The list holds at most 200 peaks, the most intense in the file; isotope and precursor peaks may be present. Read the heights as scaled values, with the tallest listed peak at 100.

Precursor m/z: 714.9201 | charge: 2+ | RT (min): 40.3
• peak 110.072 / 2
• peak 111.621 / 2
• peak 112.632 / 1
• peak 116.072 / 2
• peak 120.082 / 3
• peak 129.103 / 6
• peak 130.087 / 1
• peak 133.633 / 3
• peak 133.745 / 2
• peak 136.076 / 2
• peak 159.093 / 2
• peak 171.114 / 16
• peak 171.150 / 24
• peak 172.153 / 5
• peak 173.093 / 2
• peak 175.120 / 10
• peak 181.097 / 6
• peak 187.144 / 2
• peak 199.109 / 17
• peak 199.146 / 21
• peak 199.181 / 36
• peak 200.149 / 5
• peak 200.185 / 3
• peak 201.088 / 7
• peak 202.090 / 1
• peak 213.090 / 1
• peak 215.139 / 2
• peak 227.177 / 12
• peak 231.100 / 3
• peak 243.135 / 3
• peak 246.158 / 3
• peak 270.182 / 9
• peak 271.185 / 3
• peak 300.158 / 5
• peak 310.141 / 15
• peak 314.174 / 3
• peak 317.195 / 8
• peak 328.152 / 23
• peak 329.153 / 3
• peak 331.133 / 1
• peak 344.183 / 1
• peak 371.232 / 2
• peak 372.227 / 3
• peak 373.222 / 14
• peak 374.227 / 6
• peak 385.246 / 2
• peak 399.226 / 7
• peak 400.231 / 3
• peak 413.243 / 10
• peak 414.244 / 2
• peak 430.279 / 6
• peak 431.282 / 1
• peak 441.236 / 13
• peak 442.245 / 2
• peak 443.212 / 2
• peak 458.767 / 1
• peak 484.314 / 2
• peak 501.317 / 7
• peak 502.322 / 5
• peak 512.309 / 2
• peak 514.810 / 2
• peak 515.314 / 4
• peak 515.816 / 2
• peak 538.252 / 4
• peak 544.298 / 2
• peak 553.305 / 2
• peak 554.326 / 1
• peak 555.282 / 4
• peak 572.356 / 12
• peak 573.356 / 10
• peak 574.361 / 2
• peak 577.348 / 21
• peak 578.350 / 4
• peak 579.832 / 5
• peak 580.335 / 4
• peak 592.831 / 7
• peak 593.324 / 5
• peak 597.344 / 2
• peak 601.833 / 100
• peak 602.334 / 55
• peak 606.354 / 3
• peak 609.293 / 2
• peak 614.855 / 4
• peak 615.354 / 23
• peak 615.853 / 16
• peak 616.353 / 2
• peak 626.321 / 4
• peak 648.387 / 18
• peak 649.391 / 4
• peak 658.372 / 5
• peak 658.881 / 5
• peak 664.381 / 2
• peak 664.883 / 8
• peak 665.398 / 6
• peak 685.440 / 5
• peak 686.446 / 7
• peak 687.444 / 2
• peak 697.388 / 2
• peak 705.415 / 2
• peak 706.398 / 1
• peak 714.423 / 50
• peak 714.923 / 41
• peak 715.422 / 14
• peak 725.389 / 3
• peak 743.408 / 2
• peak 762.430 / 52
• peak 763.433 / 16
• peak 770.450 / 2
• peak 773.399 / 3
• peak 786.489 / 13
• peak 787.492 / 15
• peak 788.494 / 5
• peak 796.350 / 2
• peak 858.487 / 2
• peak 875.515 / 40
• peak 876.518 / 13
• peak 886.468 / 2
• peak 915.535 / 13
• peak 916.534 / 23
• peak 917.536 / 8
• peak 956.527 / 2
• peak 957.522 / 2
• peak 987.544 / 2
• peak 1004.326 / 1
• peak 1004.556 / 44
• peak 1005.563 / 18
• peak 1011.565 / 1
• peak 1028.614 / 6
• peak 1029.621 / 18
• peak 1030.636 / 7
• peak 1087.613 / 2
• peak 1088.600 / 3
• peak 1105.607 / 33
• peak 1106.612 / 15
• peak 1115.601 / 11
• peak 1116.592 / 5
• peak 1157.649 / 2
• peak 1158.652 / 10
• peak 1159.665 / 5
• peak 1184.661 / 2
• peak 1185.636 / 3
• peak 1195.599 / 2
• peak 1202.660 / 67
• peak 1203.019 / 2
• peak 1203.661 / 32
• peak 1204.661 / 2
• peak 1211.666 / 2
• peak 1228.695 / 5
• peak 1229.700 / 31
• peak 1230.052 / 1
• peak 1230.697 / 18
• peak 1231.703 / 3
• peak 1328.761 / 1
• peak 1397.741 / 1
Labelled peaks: 120.082: Imm-F, 171.114: internal-PT-CO, 175.120: y1, 181.097: internal-PT-H2O, 199.109: internal-PT, 199.181: a2, 200.185: a2 iso1, 213.090: internal-TE-H2O, 215.139: internal-EI-CO, 227.177: b2, 231.100: internal-TE, 243.135: internal-EI, 246.158: y2, 310.141: internal-PTE-H2O, 317.195: y3, 328.152: internal-PTE, 329.153: internal-PTE iso1, 344.183: internal-TEI, 430.279: y4, 431.282: y4 iso1, 441.236: internal-LPTE, 544.298: y10-H2O++, 553.305: y10++, 554.326: b5, 555.282: internal-PTEIN, 577.348: y5, 578.350: y5 iso1, 592.831: y11-H2O++, 593.324: y11-NH3++, 601.833: y11++, 602.334: y11++ iso1, 626.321: internal-PTEINA, 648.387: y6, 649.391: y6 iso1, 658.372: y12++, 706.398: p-NH3++, 714.923: p++, 715.422: p++ iso1, 762.430: y7, 763.433: y7 iso1, 858.487: y8-NH3, 875.515: y8, 876.518: y8 iso1, 1004.556: y9, 1005.563: y9 iso1, 1105.607: y10, 1106.612: y10 iso1, 1184.661: y11-H2O, 1185.636: y11-NH3, 1202.660: y11, 1203.661: y11 iso1, 1204.661: y11 iso2
Potential peptides: {"ILPTEINAFLAAR": "99%"}
Mass error: +8.4 ppm | Explained intensity: 58% | Bonds covered: 12 of 12 | Observed mass: 1427.826 Da

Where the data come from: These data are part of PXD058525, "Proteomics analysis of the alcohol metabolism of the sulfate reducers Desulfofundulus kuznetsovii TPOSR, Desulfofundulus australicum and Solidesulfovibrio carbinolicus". Recorded for this sample: material: cells; genotype: wild type; treatment: electron donor: methanol; dose: 20 mM; medium: sulfate basal medium with cobalt and vitamin B12; time: mid-exponential phase. Protease used: trypsin. Precursors were fragmented using HCD; instrument: Orbitrap Exploris 480.